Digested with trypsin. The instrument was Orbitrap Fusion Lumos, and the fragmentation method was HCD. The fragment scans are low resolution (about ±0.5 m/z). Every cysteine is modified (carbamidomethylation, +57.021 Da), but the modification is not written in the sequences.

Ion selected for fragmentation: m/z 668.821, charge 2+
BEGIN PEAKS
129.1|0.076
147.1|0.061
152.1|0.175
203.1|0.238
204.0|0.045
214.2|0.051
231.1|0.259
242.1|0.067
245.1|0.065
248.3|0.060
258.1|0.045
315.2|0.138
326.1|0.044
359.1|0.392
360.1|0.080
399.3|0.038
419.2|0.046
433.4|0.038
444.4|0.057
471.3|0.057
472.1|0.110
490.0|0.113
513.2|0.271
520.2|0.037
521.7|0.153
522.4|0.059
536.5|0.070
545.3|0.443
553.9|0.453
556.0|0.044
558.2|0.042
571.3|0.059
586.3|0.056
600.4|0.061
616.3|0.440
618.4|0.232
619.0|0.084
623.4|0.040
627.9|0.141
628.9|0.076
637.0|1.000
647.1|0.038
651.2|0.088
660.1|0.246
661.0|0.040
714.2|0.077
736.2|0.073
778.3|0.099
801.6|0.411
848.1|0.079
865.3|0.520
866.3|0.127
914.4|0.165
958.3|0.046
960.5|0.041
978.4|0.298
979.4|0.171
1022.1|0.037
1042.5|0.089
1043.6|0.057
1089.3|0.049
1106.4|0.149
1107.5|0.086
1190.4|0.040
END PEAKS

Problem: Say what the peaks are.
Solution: 147.1 [y1 +K]; 315.2 [y3 +PA]; 471.3 [y4 +R]; 618.4 [y5 +M[Oxidation]]; 778.3 [y6 +C]; 865.3 [y7 +S]; 433.4 [y7 2+]; 978.4 [y8 +L]; 490.0 [y8 2+]; 1106.4 [y9 +Q]; 553.9 [y9 2+]; 231.1 [b2 +TE]; 359.1 [b3 +Q]; 472.1 [b4 +L]; 1190.4 [b10]; 129.1 [y1-H2O]; 960.5 [y8-H2O]; 203.1 [a2]; 444.4 [a4]; 660.1 [prec-H2O 2+]; 360.1 [b3 iso1]; 979.4 [y8 iso1]; 1107.5 [y9 iso1]

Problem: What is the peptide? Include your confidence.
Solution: TEQLSCM[Oxidation]RPAK
Match confidence: near certain

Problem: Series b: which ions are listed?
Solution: b2, b3, b4 and b10.

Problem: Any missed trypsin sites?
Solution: It has none.